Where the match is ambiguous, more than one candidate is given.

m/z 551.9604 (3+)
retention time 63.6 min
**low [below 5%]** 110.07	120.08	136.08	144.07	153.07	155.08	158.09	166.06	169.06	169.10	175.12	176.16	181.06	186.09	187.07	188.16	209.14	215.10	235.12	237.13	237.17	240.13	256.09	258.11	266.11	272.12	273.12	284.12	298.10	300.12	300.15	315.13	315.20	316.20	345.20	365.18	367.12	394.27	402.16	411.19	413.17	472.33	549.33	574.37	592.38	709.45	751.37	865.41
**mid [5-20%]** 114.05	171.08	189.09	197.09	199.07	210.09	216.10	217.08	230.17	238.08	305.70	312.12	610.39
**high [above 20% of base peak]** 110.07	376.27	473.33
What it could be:
  [Acetyl]-ATDTSQGELVHPK[TMT6plex] (confidence 0.99)
Elemental formula: C68[13C]4H117N18[15N]O25 | Theoretical neutral mass: 1652.8573 Da | Matched intensity: 78% | Source protein: Heterochromatin protein 1-binding protein 3 (HP1BP3, Q5SSJ5) | Protein positions: 2-14 | Protein's organism: Homo sapiens | Measured neutral mass: 1652.859 Da
Explained peaks: y_2 = 473.33; Imm-H = 110.07; y_1 = 376.27; intact tag = 230.17; int. TD = 217.08; int. TS-18 = 171.08; y_3 = 610.39; b_2-18 = 197.09; int. TD-18 = 199.07; b_3-18 = 312.12; int. TS = 189.09; y_3(2+) = 305.70; int. SQ = 216.10; b_1 = 114.05; int. GEL = 300.15; y_3-18 = 592.38; int. VH = 237.13; int. QGE = 315.13; int. GE = 187.07; b_2 = 215.10; y_4 = 709.45; int. HP = 235.12; y_2(2+) = 237.17; int. QG = 186.09; int. SQG = 273.12; int. SQGE = 402.16; b_4-18 = 413.17; int. QG-28 = 158.09; int. VH-28 = 209.14; int. GE-18 = 169.06

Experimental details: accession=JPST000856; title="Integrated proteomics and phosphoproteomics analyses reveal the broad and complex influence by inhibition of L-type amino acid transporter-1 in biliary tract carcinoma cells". Species of origin: Homo sapiens. The sample: strain: KKU-100; material: biliary tract cancer cells; extract: whole proteome. Proteolysis was carried out with trypsin. Data acquired on Q Exactive.